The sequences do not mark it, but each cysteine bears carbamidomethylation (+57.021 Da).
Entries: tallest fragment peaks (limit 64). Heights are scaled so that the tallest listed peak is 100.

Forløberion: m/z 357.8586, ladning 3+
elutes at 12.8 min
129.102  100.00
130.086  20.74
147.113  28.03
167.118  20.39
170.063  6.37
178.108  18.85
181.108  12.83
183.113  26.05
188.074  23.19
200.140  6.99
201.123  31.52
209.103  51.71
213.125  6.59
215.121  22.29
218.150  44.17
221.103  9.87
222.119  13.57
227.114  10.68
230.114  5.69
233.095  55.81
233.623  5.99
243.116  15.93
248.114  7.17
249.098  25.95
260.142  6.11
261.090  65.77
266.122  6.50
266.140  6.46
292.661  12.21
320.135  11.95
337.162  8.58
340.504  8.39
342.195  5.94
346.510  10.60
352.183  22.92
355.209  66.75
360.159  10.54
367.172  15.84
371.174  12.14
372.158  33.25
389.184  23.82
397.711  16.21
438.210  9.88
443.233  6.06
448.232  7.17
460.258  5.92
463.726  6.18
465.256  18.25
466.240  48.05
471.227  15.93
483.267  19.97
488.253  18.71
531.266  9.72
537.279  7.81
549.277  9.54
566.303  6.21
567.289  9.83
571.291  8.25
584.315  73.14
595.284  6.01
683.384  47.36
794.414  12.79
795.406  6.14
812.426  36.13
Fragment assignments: {"129.10": "y1-H2O", "130.09": "y1-NH3", "147.11": "y1", "178.11": "y3(2+)", "181.11": "int. HA-CO", "200.14": "y2-H2O", "201.12": "y2-NH3", "209.10": "int. HA", "218.15": "y2", "230.11": "int. TQ", "233.10": "int. ME-CO", "233.62": "y4-NH3(2+)", "243.12": "b2-NH3", "260.14": "b2", "261.09": "int. ME", "292.66": "y5(2+)", "337.16": "int. QHA", "342.20": "y6(2+)", "352.18": "precursor-NH3(3+)", "355.21": "y3", "360.16": "int. MEV", "367.17": "int. TQH", "371.17": "b3-H2O", "372.16": "b3-NH3", "389.18": "b3", "397.71": "y7-H2O(2+)", "438.21": "int. TQHA", "460.26": "a4", "463.73": "y8-NH3(2+)", "465.26": "y4-H2O", "466.24": "y4-NH3", "471.23": "b4-NH3", "483.27": "y4", "488.25": "b4", "566.30": "y5-H2O", "567.29": "y5-NH3", "571.29": "b5-H2O", "584.32": "y5", "683.38": "y6", "794.41": "y7-H2O", "795.41": "y7-NH3", "812.43": "y7"}
Top hit: KMEVTQHAK, 0.99
Formula: C45H78N14O14S; Calculated monoisotopic mass: 1070.5543 Da; Precursor error: -0.3 ppm; Intensity explained: 80%; Bonds covered: 7 of 8; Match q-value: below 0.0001; From protein: 60S ribosomal protein L37a (LOC113507742, A0A7E5X1D5); Protein positions: 28-36; Taxon: Trichoplusia ni; Neutral mass: 1070.554 Da

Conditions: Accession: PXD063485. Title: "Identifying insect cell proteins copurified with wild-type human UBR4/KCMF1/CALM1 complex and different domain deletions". Sample: Trichoplusia ni. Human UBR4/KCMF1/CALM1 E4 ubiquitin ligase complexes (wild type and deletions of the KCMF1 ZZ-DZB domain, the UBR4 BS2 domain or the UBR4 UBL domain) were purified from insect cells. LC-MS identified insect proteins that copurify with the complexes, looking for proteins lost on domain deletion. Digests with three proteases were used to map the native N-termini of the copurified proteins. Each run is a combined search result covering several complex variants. Sample details: strain: High Five cells; material: purified recombinant human UBR4/KCMF1/CALM1 complex with copurified insect proteins; extract: HisTrap affinity and size-exclusion purification. Peptides were produced with trypsin as the protease. MS instrument: Orbitrap Exploris 480 | fragmentation: HCD.